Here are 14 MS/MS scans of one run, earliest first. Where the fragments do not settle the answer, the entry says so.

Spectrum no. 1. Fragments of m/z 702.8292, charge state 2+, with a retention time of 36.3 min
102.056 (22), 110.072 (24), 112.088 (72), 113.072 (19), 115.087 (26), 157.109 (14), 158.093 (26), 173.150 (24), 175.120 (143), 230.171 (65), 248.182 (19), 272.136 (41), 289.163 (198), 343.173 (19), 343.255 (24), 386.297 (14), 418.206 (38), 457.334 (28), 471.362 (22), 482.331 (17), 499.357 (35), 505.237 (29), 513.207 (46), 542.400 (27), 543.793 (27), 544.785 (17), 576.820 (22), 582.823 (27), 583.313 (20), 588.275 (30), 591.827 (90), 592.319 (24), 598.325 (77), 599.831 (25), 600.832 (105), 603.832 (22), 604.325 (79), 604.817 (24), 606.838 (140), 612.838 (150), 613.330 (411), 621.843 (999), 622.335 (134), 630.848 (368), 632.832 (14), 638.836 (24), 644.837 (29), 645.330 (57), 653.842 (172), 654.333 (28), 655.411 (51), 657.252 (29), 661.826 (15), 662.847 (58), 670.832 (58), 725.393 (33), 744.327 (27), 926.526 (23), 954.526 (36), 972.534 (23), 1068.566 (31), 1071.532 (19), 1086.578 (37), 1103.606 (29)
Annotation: 175.120 -> y1 +R, 289.163 -> y2 +N, 418.206 -> y3 +E, 505.237 -> y4 +S, 343.255 -> b1 +(tmt)-L, 499.357 -> b2 +R, 157.109 -> y1-H2O, 158.093 -> y1-NH3, 272.136 -> y2-NH3, 588.275 -> y5-CH4SO, 482.331 -> b2-NH3, 655.411 -> b4-H3PO4, 471.362 -> a2, 653.842 -> precursor-H3PO4^2, 670.832 -> precursor-CH4SO^2, 102.056 -> imm. E, 112.088 -> imm. R-NH3, 230.171 -> whole tag
Best match: (tmt)-LRSS(ph)M(ox)SENR [50%] / (tmt)-LRS(ph)SM(ox)SENR [50%]

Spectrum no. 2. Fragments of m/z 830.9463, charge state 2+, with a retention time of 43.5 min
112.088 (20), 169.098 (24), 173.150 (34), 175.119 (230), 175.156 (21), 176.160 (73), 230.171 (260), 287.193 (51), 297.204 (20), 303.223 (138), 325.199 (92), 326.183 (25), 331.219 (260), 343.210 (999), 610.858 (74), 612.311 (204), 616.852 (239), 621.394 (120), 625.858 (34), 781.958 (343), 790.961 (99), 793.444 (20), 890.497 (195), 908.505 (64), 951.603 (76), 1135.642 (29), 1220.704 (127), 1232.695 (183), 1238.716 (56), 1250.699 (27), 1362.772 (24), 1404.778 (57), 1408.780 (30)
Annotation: 175.119 -> y1 +R, 343.210 -> y3 +PA, 612.311 -> y6 +PGD, 331.219 -> b1 +(tmt)-T, 325.199 -> y3-H2O, 326.183 -> y3-NH3, 1135.642 -> y9-H3PO4, 1232.695 -> y10-H3PO4, 616.852 -> y10-H3PO4^2, 951.603 -> b5-H3PO4, 1220.704 -> b8-H3PO4, 610.858 -> b8-H3PO4^2, 303.223 -> a1, 781.958 -> precursor-H3PO4^2, 169.098 -> internal PA, 112.088 -> imm. R-NH3, 230.171 -> whole tag
Best match: (tmt)-TPPK(tmt)S(ph)PGDPAR [99%]

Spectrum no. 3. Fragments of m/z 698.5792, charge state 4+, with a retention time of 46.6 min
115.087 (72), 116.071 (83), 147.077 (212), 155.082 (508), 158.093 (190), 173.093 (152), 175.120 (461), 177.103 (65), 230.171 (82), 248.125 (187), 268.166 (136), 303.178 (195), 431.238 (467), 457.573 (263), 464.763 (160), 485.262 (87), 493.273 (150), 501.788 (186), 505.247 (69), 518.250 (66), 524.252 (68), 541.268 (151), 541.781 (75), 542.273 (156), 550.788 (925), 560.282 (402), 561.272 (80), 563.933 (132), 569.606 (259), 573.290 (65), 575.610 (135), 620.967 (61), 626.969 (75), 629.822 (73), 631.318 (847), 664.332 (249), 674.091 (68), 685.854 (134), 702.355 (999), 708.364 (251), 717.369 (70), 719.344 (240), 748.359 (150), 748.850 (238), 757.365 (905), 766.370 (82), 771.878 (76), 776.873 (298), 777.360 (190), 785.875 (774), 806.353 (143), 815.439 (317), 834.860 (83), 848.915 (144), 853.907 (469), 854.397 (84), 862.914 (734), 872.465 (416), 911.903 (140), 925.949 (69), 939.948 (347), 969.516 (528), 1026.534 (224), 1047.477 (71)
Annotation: 175.120 -> y1 +R, 303.178 -> y3 +GA, 431.238 -> y4 +Q, 560.282 -> y5 +E, 631.318 -> y6 +A, 702.355 -> y7 +A, 815.439 -> y8 +L, 872.465 -> y9 +G, 969.516 -> y10 +P, 485.262 -> y10^2, 1026.534 -> y11 +G, 464.763 -> b6^2, 493.273 -> b7^2 +G, 550.788 -> b8^2 +D, 629.822 -> b10^2 +TG, 806.353 -> b13^2 +S(ph)AD, 834.860 -> b14^2 +G, 911.903 -> b16^2 +PG, 158.093 -> y1-NH3, 542.273 -> y5-H2O, 541.781 -> b8-H2O^2, 664.332 -> b11-H3PO4^2, 757.365 -> b13-H3PO4^2, 785.875 -> b14-H3PO4^2, 862.914 -> b16-H3PO4^2, 939.948 -> b18-H3PO4^2, 674.091 -> precursor-H3PO4^4, 155.082 -> internal GP, 268.166 -> internal PGL, 230.171 -> whole tag
Best match: (tmt)-RREGAEGDTGS(ph)ADGPGPGLAAEQGAR [95%]

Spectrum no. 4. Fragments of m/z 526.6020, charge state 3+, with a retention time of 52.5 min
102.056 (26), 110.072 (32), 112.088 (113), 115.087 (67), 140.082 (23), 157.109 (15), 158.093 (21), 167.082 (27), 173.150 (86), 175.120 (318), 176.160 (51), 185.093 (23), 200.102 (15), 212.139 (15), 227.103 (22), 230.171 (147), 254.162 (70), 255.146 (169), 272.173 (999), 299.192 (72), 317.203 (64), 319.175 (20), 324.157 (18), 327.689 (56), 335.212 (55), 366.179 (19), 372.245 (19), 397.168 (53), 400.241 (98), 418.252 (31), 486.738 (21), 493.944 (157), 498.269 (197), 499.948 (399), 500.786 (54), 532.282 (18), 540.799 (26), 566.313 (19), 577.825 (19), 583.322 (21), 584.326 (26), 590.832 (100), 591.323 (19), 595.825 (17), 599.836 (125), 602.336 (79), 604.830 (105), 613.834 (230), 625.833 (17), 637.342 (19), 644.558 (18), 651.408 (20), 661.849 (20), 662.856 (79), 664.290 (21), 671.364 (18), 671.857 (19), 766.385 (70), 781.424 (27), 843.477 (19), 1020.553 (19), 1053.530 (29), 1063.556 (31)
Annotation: 175.120 -> y1 +R, 272.173 -> y2 +P, 498.269 -> y4 +PE, 327.689 -> y5^2 +R, 540.799 -> y9^2, 317.203 -> b1 +(tmt)-S, 157.109 -> y1-H2O, 158.093 -> y1-NH3, 254.162 -> y2-H2O, 255.146 -> y2-NH3, 637.342 -> y5-NH3, 319.175 -> y5-NH3^2, 766.385 -> y6-NH3, 1063.556 -> y9-NH3, 532.282 -> y9-NH3^2, 400.241 -> b2-H3PO4, 584.326 -> b4-H3PO4, 664.290 -> b4-H2O, 604.830 -> b9-H3PO4^2, 493.944 -> precursor-H3PO4^3, 167.082 -> internal PS-H2O, 185.093 -> internal PS, 227.103 -> internal PE, 324.157 -> internal PEP, 583.322 -> internal PSLER, 102.056 -> imm. E, 112.088 -> imm. R-NH3, 230.171 -> whole tag
Best match: (tmt)-ST(ph)PSLERPEPR [65%] / (tmt)-S(ph)TPSLERPEPR [35%]

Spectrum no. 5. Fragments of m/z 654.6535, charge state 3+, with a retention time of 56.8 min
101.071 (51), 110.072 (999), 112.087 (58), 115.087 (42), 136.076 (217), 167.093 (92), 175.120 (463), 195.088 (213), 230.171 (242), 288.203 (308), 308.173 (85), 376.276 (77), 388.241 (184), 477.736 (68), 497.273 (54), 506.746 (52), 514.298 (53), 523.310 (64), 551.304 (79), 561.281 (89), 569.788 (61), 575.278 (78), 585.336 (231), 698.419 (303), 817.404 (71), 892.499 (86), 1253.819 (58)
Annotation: 175.120 -> y1 +R, 288.203 -> y2 +L, 514.298 -> y4 +PE, 585.336 -> y5 +A, 698.419 -> y6 +L, 892.499 -> y8 +GH, 388.241 -> b2 +(tmt)-AS, 551.304 -> b3 +Y, 497.273 -> y4-NH3, 523.310 -> a3, 167.093 -> internal HG-CO, 195.088 -> internal HG, 308.173 -> internal GHL, 101.071 -> imm. Q, 110.072 -> imm. H, 112.087 -> imm. R-NH3, 136.076 -> imm. Y, 230.171 -> whole tag
Best match: (tmt)-ASYSS(ph)QHGHLAPELR [60%] / (tmt)-ASYS(ph)SQHGHLAPELR [35%]

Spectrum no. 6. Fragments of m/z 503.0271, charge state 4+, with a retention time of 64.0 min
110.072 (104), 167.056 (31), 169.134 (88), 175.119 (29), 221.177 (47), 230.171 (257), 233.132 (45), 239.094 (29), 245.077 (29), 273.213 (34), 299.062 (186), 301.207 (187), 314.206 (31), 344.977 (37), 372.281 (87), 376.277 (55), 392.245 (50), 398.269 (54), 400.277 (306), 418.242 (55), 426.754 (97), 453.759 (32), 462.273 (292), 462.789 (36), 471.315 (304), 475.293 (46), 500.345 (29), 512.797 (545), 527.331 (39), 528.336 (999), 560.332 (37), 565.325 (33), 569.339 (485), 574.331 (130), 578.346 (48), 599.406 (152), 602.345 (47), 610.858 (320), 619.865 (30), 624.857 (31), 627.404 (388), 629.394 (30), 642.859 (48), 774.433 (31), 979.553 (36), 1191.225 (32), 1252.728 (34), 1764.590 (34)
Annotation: 376.277 -> y1 +K(tmt), 392.245 -> y4^2 +HNR, 301.207 -> b1 +(tmt)-A, 400.277 -> b2 +V, 471.315 -> b3 +A, 528.336 -> b4 +G, 627.404 -> b5 +V, 774.433 -> b6 +M(ox), 629.394 -> y3-NH3, 426.754 -> y5-H3PO4^2, 462.273 -> y6-H3PO4^2, 512.797 -> y7-H3PO4^2, 569.339 -> y8-H3PO4^2, 642.859 -> y9-H3PO4^2, 273.213 -> a1, 372.281 -> a2, 599.406 -> a5, 110.072 -> imm. H, 230.171 -> whole tag
Best match: (tmt)-AVAGVM(ox)ITAS(ph)HNRK(tmt) [99%]

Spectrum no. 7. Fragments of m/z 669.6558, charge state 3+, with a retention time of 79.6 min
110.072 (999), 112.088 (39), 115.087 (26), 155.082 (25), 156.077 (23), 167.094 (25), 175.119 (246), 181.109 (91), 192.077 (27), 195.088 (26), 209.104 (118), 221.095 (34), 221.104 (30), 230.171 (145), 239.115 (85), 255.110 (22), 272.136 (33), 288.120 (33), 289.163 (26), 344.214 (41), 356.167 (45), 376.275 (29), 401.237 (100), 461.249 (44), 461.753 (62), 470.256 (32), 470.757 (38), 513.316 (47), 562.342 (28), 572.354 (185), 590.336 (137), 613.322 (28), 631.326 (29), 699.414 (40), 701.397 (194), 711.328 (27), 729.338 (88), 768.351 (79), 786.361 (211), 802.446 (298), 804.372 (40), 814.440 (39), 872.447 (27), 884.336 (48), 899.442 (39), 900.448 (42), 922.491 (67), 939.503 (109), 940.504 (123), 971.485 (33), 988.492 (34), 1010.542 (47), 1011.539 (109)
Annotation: 175.119 -> y1 +R, 289.163 -> y2 +N, 572.354 -> y5 +GIL, 701.397 -> y6 +E, 802.446 -> y7 +T, 939.503 -> y8 +H, 470.256 -> y8^2, 1010.542 -> y9 +A, 344.214 -> b1 +(tmt)-N, 401.237 -> b2 +G, 884.336 -> b7, 272.136 -> y2-NH3, 461.249 -> y8-H2O^2, 729.338 -> b6-H3PO4, 786.361 -> b7-H3PO4, 899.442 -> b8-H3PO4, 181.109 -> internal AH-CO, 209.104 -> internal AH, 221.104 -> internal HT-H2O, 239.115 -> internal HT, 288.120 -> internal TEG, 110.072 -> imm. H, 112.088 -> imm. R-NH3, 230.171 -> whole tag, 900.448 -> b8-H3PO4 iso1, 940.504 -> y8 iso1
Best match: (tmt)-NGSS(ph)GDGIAHTEGILNR [50%] / (tmt)-NGS(ph)SGDGIAHTEGILNR [45%]

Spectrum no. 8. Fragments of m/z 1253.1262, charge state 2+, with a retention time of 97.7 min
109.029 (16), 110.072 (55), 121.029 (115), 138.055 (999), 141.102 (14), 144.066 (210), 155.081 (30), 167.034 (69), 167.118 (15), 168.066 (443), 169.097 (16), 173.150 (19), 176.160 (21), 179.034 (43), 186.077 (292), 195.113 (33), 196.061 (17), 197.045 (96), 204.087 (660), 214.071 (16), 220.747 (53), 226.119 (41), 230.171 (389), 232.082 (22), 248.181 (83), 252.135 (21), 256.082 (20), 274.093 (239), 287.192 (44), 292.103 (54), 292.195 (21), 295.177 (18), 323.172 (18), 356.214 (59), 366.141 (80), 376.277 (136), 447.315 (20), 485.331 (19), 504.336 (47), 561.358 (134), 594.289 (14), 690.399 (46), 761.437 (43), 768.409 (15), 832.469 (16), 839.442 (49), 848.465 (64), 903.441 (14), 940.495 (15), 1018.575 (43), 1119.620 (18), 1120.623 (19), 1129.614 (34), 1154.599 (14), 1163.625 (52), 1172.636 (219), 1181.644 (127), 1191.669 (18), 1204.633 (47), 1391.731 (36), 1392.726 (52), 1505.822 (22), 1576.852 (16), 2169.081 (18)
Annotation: 376.277 -> y1 +K(tmt), 447.315 -> y2 +A, 504.336 -> y3 +G, 561.358 -> y4 +G, 690.399 -> y5 +E, 761.437 -> y6 +A, 848.465 -> y7 +S, 1018.575 -> y9 +GL, 1119.620 -> y10 +T, 1391.731 -> y13 +SNA, 287.192 -> b1 +(tmt)-G, 356.214 -> b2-H3PO4, 903.441 -> b7-H3PO4, 230.171 -> whole tag, 1120.623 -> y10 iso1, 1392.726 -> y13 iso1
Best match: (tmt)-GS(ph)M(ox)ESLALSNATGLSAEGGAK(tmt) [60%] / (tmt)-GSM(ox)ES(ph)LALSNATGLSAEGGAK(tmt) [35%]

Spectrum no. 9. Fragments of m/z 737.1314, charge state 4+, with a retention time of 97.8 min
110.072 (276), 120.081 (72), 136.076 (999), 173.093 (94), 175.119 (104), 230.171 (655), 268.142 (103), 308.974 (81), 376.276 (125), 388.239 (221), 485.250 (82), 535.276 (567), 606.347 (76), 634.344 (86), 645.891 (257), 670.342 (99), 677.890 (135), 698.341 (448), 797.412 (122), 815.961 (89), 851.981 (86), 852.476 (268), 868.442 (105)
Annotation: 175.119 -> y1 +R, 268.142 -> y6^3, 388.239 -> b2 +(tmt)-TG, 535.276 -> b3 +M(ox), 698.341 -> b4 +Y, 797.412 -> b5 +V, 868.442 -> b6 +A, 634.344 -> b4-CH4SO, 670.342 -> a4, 173.093 -> internal AT, 110.072 -> imm. H, 136.076 -> imm. Y, 230.171 -> whole tag
Best match: (tmt)-TGM(ox)YVATLAGSQS(ph)PK(tmt)PLM(ox)VHMR [55%] / (tmt)-TGM(ox)YVATLAGS(ph)QSPK(tmt)PLMVHM(ox)R [15%] / (tmt)-TGM(ox)YVATLAGS(ph)QSPK(tmt)PLM(ox)VHMR [15%]

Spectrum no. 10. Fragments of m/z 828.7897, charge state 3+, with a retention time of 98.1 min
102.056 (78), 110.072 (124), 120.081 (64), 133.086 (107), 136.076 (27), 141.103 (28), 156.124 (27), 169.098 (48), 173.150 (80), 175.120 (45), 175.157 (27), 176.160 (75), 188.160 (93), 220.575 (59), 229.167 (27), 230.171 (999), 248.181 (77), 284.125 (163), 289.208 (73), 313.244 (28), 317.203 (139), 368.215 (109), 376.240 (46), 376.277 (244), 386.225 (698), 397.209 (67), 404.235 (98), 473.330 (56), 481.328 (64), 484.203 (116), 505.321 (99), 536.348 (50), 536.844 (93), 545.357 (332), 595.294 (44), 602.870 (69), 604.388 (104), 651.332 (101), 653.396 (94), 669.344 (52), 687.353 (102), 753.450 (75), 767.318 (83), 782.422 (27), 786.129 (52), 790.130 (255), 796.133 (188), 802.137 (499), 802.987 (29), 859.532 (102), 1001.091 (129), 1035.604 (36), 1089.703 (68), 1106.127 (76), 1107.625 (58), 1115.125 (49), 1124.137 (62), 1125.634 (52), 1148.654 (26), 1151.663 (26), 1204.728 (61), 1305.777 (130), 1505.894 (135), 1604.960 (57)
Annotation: 376.277 -> y1 +K(tmt), 505.321 -> y2 +E, 604.388 -> y3 +V, 481.328 -> y4^2 +K(tmt), 1089.703 -> y5 +Q, 545.357 -> y5^2, 1204.728 -> y6 +D, 602.870 -> y6^2, 1305.777 -> y7 +T, 653.396 -> y7^2, 1505.894 -> y9 +TV, 753.450 -> y9^2, 1604.960 -> y10 +V, 802.987 -> y10^2, 859.532 -> y11^2 +L, 1001.091 -> y14^2 +PAD, 317.203 -> b1 +(tmt)-S, 484.203 -> b2 +S(ph), 767.318 -> b5 +PAD, 536.348 -> y5-H2O^2, 536.844 -> y5-NH3^2, 1035.604 -> y15-H3PO4^2, 386.225 -> b2-H3PO4, 669.344 -> b5-H3PO4, 782.422 -> b6-H3PO4, 289.208 -> a1, 796.133 -> precursor-H3PO4^3, 141.103 -> internal PA-CO, 169.098 -> internal PA, 284.125 -> internal PAD, 397.209 -> internal PADL, 102.056 -> imm. E, 230.171 -> whole tag
Best match: (tmt)-SS(ph)PADLVTVTDQK(tmt)VEK(tmt) [99%]

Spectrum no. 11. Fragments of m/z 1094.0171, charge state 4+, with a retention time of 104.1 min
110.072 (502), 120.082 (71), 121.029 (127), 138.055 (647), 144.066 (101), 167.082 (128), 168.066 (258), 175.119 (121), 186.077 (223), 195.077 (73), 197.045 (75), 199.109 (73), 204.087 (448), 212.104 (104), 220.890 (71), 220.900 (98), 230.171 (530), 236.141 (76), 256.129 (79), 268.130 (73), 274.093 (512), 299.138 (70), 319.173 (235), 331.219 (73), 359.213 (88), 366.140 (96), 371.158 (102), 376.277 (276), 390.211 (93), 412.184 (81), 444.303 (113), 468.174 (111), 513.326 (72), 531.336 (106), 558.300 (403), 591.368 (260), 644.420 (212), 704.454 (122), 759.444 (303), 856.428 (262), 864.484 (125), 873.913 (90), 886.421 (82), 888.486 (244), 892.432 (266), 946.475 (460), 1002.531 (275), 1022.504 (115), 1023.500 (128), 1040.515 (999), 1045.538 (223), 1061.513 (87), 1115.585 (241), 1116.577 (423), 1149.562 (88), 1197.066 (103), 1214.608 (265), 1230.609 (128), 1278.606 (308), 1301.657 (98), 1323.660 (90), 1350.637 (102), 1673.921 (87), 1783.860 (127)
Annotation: 376.277 -> y1 +K(tmt), 591.368 -> y3 +SQ, 704.454 -> y4 +L, 864.484 -> y5 +C(cam), 1115.585 -> y8 +GGH, 558.300 -> y8^2, 1230.609 -> y9 +D, 1301.657 -> y10 +A, 1783.860 -> y16, 892.432 -> y16^2, 359.213 -> b1 +(tmt)-E, 946.475 -> b7, 1045.538 -> b8 +V, 1116.577 -> b9 +A, 1197.066 -> b21-H3PO4^2, 331.219 -> a1, 444.303 -> a2, 531.336 -> a3, 212.104 -> internal PGG, 412.184 -> internal PGGEA, 110.072 -> imm. H, 230.171 -> whole tag
Best match: (tmt)-ELSSGQDVAHS(ph)PQESALC(cam)GLDVPGGEAAADGGHC(cam)LSQK(tmt) [80%] / (tmt)-ELSSGQDVAHSPQES(ph)ALC(cam)GLDVPGGEAAADGGHC(cam)LSQK(tmt) [10%]

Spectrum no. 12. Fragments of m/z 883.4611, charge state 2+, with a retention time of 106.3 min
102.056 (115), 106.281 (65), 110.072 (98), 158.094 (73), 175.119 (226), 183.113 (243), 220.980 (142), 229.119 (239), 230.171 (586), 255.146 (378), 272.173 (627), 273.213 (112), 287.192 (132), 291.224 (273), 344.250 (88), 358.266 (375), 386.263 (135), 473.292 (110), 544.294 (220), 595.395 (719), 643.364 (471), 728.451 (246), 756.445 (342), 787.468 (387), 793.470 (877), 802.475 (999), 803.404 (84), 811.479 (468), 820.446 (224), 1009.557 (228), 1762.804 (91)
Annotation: 175.119 -> y1 +R, 272.173 -> y2 +P, 595.395 -> y5 +PLL, 287.192 -> b1 +(tmt)-G, 386.263 -> b2 +V, 473.292 -> b3 +S, 820.446 -> b6 +M(ox)SL, 158.094 -> y1-NH3, 255.146 -> y2-NH3, 643.364 -> b5-CH4SO, 756.445 -> b6-CH4SO, 358.266 -> a2, 230.171 -> whole tag
Best match: (tmt)-GVSM(ox)SLPSS(ph)PLLPR [80%] / (tmt)-GVSM(ox)SLPS(ph)SPLLPR [20%]

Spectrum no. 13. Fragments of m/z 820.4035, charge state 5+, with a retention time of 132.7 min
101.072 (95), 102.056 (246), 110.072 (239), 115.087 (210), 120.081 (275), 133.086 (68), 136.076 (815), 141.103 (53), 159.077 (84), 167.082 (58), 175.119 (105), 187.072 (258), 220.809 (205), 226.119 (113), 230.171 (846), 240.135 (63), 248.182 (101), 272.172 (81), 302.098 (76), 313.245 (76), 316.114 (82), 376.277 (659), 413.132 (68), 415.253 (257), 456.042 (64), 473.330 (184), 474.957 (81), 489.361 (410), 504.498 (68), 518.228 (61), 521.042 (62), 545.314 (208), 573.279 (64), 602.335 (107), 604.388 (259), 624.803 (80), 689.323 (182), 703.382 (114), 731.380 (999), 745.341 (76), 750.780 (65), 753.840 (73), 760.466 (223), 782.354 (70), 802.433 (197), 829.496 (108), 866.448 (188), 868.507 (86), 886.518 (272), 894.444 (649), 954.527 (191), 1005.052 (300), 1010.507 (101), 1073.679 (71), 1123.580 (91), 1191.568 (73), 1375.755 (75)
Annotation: 376.277 -> y1 +K(tmt), 489.361 -> y2 +L, 604.388 -> y3 +D, 829.496 -> y5 +PQ, 415.253 -> y5^2, 886.518 -> y6 +G, 760.466 -> y9^2 +K(tmt)YL, 868.507 -> y11^2 +TD, 954.527 -> y13^2 +GD, 1005.052 -> y14^2 +T, 545.314 -> b3 +(tmt)-LSD, 602.335 -> b4 +G, 731.380 -> b5 +E, 894.444 -> b6 +Y, 1191.568 -> b9-H3PO4, 703.382 -> a5, 866.448 -> a6, 159.077 -> internal TG, 187.072 -> internal GE, 226.119 -> internal PQ, 302.098 -> internal DGE, 316.114 -> internal GEE, 101.072 -> imm. Q, 102.056 -> imm. E, 136.076 -> imm. Y, 230.171 -> whole tag
Best match: (tmt)-LSDGEYIS(ph)DGEEGEDAITGDTDK(tmt)YLGPQDLK(tmt) [90%]

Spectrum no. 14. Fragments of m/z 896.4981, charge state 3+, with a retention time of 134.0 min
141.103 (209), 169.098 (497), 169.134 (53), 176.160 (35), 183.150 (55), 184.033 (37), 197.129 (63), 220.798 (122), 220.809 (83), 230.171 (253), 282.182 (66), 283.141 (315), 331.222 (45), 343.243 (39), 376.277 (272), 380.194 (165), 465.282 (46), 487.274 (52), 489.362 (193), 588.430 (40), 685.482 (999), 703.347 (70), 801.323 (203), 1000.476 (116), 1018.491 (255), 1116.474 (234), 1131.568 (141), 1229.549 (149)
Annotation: 376.277 -> y1 +K(tmt), 489.362 -> y2 +I, 588.430 -> y3 +V, 685.482 -> y4 +P, 343.243 -> y4^2, 331.222 -> b1 +(tmt)-T, 801.323 -> b5, 1116.474 -> b8 +LSD, 1229.549 -> b9 +I, 487.274 -> b3-H3PO4, 703.347 -> b5-H3PO4, 1018.491 -> b8-H3PO4, 1131.568 -> b9-H3PO4, 141.103 -> internal PA-CO, 169.098 -> internal PA, 169.134 -> internal PV-CO, 197.129 -> internal PV, 282.182 -> internal IPA, 283.141 -> internal PAN, 380.194 -> internal PANP, 230.171 -> whole tag
Best match: (tmt)-TSS(ph)TDLSDIPALPANPIPVIK(tmt) [45%] / (tmt)-TS(ph)STDLSDIPALPANPIPVIK(tmt) [35%] / (tmt)-TSST(ph)DLSDIPALPANPIPVIK(tmt) [5%]

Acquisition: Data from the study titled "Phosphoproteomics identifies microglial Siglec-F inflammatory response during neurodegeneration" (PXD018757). Sample source (organism): Mus musculus. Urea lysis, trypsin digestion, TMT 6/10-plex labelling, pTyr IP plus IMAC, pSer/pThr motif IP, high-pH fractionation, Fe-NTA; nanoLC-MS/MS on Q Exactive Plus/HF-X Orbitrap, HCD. The proteins had been digested by trypsin. Fragmentation | HCD.